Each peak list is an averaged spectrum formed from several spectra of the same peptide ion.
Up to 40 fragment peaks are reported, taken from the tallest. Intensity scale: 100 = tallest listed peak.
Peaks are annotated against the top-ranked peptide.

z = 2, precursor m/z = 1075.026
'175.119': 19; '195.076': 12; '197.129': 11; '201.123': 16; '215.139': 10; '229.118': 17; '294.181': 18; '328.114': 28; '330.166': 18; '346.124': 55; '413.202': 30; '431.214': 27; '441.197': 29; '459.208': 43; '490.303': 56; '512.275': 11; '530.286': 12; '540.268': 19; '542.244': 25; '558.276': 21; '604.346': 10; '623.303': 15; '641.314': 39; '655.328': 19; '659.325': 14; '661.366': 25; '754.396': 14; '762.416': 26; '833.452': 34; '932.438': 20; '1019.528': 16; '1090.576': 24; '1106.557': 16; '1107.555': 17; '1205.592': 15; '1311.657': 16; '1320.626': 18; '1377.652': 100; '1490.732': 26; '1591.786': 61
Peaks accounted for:
y2 +FK 294.18
y4 +PV 490.30
y5 +N 604.35
y6 +G 661.37
y7 +T 762.42
y8 +A 833.45
y9 +W 1019.53
y10 +A 1090.58
y11 +D 1205.59
y12 +N[+0.9840] 1320.63
y13 +G 1377.65
y14 +I 1490.73
y15 +T 1591.79
b3 +ETD 346.12
b4 +L 459.21
b5 +V 558.28
b6 +T 659.33
b3-H2O 328.11
b4-H2O 441.20
b5-H2O 540.27
b6-H2O 641.31
b7-H2O 754.40
a4 431.21
a5 530.29
internal-PV 197.13
internal-VT 201.12
internal-TI 215.14
internal-DL 229.12
internal-TDL 330.17
Proposed peptide: ETDLVTIGN[+0.9840]DAWATGNPVFK, firm
Mods: deamidation on N9
Molecular formula: C96H145N23O33
Theoretical neutral mass: 2148.0375 Da
Bonds covered: 15 of 19
Protein match: D-alanyl-D-alanine carboxypeptidase DacA (dacA, P0AEB2)
Protein positions: 94-113
Order not shown by the fragments: E1-D3, P17-V18, F19-K20

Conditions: The sample derives from Escherichia coli. The spectra were recorded with HCD fragmentation.